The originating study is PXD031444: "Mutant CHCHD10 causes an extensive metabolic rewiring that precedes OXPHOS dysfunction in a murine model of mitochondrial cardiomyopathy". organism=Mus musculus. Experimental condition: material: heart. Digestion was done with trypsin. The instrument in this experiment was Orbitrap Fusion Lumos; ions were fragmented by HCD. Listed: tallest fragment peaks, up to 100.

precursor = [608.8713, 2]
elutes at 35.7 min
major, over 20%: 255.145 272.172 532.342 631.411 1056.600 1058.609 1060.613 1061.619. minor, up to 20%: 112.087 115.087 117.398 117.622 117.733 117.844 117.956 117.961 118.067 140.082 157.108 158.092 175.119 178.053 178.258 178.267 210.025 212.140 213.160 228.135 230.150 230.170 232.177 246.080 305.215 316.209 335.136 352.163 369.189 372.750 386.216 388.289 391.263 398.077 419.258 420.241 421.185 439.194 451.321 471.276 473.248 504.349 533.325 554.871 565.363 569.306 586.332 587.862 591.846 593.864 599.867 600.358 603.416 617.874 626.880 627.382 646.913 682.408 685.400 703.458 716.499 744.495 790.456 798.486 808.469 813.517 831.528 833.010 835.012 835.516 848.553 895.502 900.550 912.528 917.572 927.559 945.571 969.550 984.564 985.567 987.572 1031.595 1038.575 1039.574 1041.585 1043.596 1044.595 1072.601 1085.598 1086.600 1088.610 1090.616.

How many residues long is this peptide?
Number of residues: 8.

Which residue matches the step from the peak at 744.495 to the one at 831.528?
With a residue mass of 87.032, serine (S) matches the gap of 87.033.

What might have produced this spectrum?
(+304.21)-NIVLSNPR, secure

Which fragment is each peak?
imm. R-NH3 (112.087); y1-H2O (157.108); y1-NH3 (158.092); y1 (175.119); y2-NH3 (255.145); y2 (272.172); whole tag (305.215); y3-NH3 (369.189); y3 (386.216); a1 (391.263); b1 (419.258); y4 (473.248); a2 (504.349); b2 (532.342); y5-NH3 (569.306); y5 (586.332); precursor-H2O²⁺ (599.867); precursor-NH3²⁺ (600.358); a3 (603.416); b3 (631.411); y6 (685.400); a4 (716.499); b4 (744.495); y7 (798.486); b5-H2O (813.517); b5 (831.528); a6 (917.572); b6-H2O (927.559); b6 (945.571)

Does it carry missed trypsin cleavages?
No.

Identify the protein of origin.
Enoyl-CoA hydratase domain-containing protein 3, mitochondrial (Echdc3, Q9D7J9), residues 58 to 65.

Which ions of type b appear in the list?
b1, b2, b3, b4, b5 and b6.